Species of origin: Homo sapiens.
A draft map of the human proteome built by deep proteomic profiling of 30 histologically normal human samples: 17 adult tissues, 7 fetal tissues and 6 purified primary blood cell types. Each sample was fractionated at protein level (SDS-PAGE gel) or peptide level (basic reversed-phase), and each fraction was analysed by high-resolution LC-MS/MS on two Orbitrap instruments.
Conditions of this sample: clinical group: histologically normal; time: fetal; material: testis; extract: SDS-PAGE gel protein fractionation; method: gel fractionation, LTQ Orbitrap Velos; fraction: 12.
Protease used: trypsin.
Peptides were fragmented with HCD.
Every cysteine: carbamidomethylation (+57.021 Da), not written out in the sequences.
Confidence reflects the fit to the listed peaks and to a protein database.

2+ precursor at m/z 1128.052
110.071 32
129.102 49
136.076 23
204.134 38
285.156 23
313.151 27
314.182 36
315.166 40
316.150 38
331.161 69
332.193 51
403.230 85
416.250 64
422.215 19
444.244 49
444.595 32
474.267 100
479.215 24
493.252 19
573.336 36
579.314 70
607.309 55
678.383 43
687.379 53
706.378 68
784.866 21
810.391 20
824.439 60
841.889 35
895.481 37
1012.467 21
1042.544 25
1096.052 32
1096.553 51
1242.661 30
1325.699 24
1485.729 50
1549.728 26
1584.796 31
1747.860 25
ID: KSDIYVCM[+15.9949]ISFAHNVAAQGK
Conf.: 99%
PTMs: oxidation on M8
Chemical formula: C98H155N27O30S2
Precursor neutral mass: 2254.089 Da
Order taken from the database: K1-D3, C7-M8, I9-S10, G19-K20
Peak identities:
110.071 32 [immonium H]
129.102 49 [y1-H2O+]
136.076 23 [immonium Y]
204.134 38 [y2+]
285.156 23 [internal-NVA]
313.151 27 [b3-H2O+]
314.182 36 [y3-H2O+]
315.166 40 [y3-NH3+]
316.150 38 [internal-SDI]
331.161 69 [b3+]
332.193 51 [y3+]
403.230 85 [y4+]
416.250 64 [a4+]
422.215 19 [internal-AHNV]
444.244 49 [b4+]
444.595 32 [?]
474.267 100 [y5+]
479.215 24 [internal-SDIY]
493.252 19 [?]
573.336 36 [y6+]
579.314 70 [a5+]
607.309 55 [b5+]
678.383 43 [a6+]
687.379 53 [y7+]
706.378 68 [b6+]
784.866 21 [b13++]
810.391 20 [?]
824.439 60 [y8+]
841.889 35 [b14++]
895.481 37 [y9+]
1012.467 21 [?]
1042.544 25 [y10+]
1096.052 32 [prec-CH4SO++]
1096.553 51 [prec-CH4SO++ isotope]
1242.661 30 [y12+]
1325.699 24 [y13-CH4SO+]
1485.729 50 [y14-CH4SO+]
1549.728 26 [y14+]
1584.796 31 [y15-CH4SO+]
1747.860 25 [y16-CH4SO+]